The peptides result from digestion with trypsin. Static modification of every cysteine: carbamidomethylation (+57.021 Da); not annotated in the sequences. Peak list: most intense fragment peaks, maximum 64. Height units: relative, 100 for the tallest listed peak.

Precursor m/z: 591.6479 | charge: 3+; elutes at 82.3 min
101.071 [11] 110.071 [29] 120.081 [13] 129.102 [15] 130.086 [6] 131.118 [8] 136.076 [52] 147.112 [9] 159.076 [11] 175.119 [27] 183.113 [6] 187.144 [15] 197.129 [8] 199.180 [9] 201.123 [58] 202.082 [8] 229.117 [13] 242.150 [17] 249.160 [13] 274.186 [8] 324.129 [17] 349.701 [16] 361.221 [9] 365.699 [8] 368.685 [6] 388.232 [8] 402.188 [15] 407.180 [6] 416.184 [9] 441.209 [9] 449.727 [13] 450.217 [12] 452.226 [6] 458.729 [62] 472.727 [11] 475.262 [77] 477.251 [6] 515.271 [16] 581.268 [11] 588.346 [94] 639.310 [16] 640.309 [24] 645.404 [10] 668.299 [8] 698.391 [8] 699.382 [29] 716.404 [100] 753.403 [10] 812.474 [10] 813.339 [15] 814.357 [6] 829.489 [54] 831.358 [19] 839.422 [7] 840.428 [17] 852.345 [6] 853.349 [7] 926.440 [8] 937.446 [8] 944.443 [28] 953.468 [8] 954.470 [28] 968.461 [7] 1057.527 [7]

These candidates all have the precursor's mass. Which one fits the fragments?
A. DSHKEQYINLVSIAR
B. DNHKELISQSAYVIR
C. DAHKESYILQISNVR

Answer C: DAHKESYILQISNVR. Ion matches (b and y): 1 for A, 1 for B and 16 for C.

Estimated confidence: confident
Ion assignments:
175.119  y1
274.186  y2
388.232  y3
475.262  y4
588.346  y5
716.404  y6
829.489  y7
324.129  b3
452.226  b4
581.268  b5
668.299  b6
831.358  b7
416.184  b7++
944.443  b8
472.727  b8++
1057.527  b9
698.391  y6-H2O
699.382  y6-NH3
349.701  y6-H2O++
407.180  b7-H2O++
926.440  b8-H2O
159.076  a2
640.309  a6
183.113  int. IS-H2O
201.123  int. IS
202.082  int. SN
242.150  int. LQ
101.071  immonium Q
110.071  immonium H
136.076  immonium Y